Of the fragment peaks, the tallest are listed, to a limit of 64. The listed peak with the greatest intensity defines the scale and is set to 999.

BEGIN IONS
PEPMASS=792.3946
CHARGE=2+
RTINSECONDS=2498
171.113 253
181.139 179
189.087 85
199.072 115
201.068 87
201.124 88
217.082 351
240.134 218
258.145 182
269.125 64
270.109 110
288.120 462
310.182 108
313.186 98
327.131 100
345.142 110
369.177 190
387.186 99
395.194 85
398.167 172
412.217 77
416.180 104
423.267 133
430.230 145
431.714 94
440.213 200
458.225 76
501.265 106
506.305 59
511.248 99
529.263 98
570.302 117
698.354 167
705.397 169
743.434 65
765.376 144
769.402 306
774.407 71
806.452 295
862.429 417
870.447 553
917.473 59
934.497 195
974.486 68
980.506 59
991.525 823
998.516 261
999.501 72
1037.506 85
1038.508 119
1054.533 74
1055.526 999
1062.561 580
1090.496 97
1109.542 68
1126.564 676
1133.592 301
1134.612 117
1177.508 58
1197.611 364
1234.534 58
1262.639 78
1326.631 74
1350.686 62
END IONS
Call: GLSEAAGQTAQM[Oxidation]LER[Label:13C(6)] - 99%
Mods: oxidation on M12 and a heavy SILAC label on R15; Formula: C57[13C]6H108N20O25S; Mass error: +1.9 ppm; Matched intensity: 73%; Protein match: Chromosome-associated kinesin KIF4A (KIF4A, O95239); Organism: Homo sapiens; Precursor neutral mass: 1582.775 Da
Fragment ions:
181.139: y1
310.182: y2
423.267: y3
570.302: y4
698.354: y5
769.402: y6
870.447: y7
1055.526: y9
1126.564: y10
1197.611: y11
171.113: b2
258.145: b3
387.186: b4
458.225: b5
529.263: b6
506.305: y4-CH4SO
705.397: y6-CH4SO
806.452: y7-CH4SO
991.525: y9-CH4SO
1037.506: y9-H2O
1038.508: y9-NH3
1062.561: y10-CH4SO
1109.542: y10-NH3
1262.639: y12-CH4SO
240.134: b3-H2O
369.177: b4-H2O
440.213: b5-H2O
511.248: b6-H2O
430.230: a5
501.265: a6
189.087: internal SE-CO
199.072: internal SE-H2O
201.124: internal LS
217.082: internal SE
270.109: internal SEA-H2O
288.120: internal SEA

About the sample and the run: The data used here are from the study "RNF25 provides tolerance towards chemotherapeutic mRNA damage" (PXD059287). Sample from Homo sapiens. Recorded for this sample: strain: HAP1; material: cells; dose: 5 µM; time: 4 hours; extract: diGly (ubiquitin remnant) peptide enrichment. Cleavage enzyme: trypsin. The instrument was Q Exactive Plus, and the fragmentation method was HCD.